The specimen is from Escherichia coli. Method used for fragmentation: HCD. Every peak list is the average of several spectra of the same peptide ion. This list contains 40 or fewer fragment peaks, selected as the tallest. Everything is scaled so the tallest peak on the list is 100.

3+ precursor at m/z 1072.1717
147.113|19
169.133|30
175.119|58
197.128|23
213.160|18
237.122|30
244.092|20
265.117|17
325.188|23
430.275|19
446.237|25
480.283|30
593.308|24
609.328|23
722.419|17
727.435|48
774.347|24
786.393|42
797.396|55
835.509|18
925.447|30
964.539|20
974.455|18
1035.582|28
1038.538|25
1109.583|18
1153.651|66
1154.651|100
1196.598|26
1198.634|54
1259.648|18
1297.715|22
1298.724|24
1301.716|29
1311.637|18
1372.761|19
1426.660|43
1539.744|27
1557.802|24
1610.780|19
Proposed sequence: IDYVM[Oxidation]YMRGLTNMALDDSALQGFFGVDR (0.50); or IDYVMYM[Oxidation]RGLTNMALDDSALQGFFGVDR (0.20); or IDYVMYMRGLTNM[Oxidation]ALDDSALQGFFGVDR (0.15)
Localization is not certain.
From protein: Outer membrane protein assembly factor BamD (bamD, P0AC02)
Position in protein: 105-132
Taxon: Escherichia coli
Marked peaks for the leading candidate: 175.119 is y(1) | 797.396 is y(7) | 1426.660 is y(13) | 925.447 is y(8) | 1539.744 is y(14) | 1196.598 is y(11) | 1038.538 is y(9) | 446.237 is y(4) | 593.308 is y(5) | 1610.780 is y(15) | 1109.583 is y(10) | 1311.637 is y(12)